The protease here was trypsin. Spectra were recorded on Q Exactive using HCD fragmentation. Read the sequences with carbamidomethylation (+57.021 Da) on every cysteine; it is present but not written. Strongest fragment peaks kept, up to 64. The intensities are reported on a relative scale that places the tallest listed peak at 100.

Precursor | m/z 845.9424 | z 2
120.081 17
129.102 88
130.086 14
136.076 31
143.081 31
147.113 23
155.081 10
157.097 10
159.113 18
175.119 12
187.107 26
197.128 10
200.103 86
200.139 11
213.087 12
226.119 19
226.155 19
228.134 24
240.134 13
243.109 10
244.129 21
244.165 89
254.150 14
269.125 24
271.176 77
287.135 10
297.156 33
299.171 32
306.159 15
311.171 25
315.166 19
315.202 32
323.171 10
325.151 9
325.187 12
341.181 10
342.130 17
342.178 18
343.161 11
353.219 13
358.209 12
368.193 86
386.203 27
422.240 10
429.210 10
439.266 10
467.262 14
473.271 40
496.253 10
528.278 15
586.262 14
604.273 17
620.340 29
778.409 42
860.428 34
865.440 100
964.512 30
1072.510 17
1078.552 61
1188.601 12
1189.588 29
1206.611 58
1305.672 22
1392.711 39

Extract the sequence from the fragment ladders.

Charge 2+ and m/z 845.9424 put the neutral mass of the precursor at 1689.870 Da.

y series, read from the C-terminus, beginning at water plus a proton (19.018):
y1 147.113: +128.095 = K
y2 244.165: +97.052 = P
y3 315.202: +71.037 = A
y5 473.271: +158.069 = a mass that would fit A + S, or G + T
y6 620.340: +147.069 = F
y8 778.409: +158.069 = a mass that would fit A + S, or G + T
y9 865.440: +87.031 = S
y10 964.512: +99.072 = V
y11 1078.552: +114.040 = N
y12 1206.611: +128.059 = Q
y13 1305.672: +99.061 = V
y14 1392.711: +87.039 = S
Delta mass, final y ion to intact peptide (MH+): 298.17 = a gap, left open

b ions in order from the N-terminus, measured from a proton (1.007):
b2 143.081: +142.074 = possibly A + A
b3 200.103: +57.022 = G
b4 299.171: +99.068 = V
b5 386.203: +87.032 = S

Together the steps give (142.074 Da)GVSVQNVS(158.069 Da)F(158.069 Da)APK, with each open stretch written as its mass.

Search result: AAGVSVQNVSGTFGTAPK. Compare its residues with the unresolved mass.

142.074: AA, 142.074 by calculation
158.069: GT, 158.069 by calculation
158.069: GT, 158.069 by calculation
Total: 1689.869 Da calculated, 1689.870 Da from the precursor.

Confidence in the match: 99%
Fragment matches:
imm(F): 120.081
y1-H2O: 129.102
y1-NH3: 130.086
b2: 143.081
y1: 147.113
internal GV: 157.097
internal VS-CO: 159.113
internal VS: 187.107
b3: 200.103
internal VQ-CO: 200.139
internal GVS-H2O: 226.119
y2-H2O: 226.155
internal VQ: 228.134
internal QN: 243.109
internal GVS: 244.129
y2: 244.165
a4: 271.176
internal SVQ-H2O: 297.156
b4: 299.171
internal SVQ: 315.166
y3: 315.202
internal VQN: 342.178
a5: 358.209
b5-H2O: 368.193
b5: 386.203
internal SVQN: 429.210
b6-H2O: 467.262
y5: 473.271
y6: 620.340
y8: 778.409
y9: 865.440
y10: 964.512
y11: 1078.552
y12-H2O: 1188.601
y12-NH3: 1189.588
y12: 1206.611
y13: 1305.672
y14: 1392.711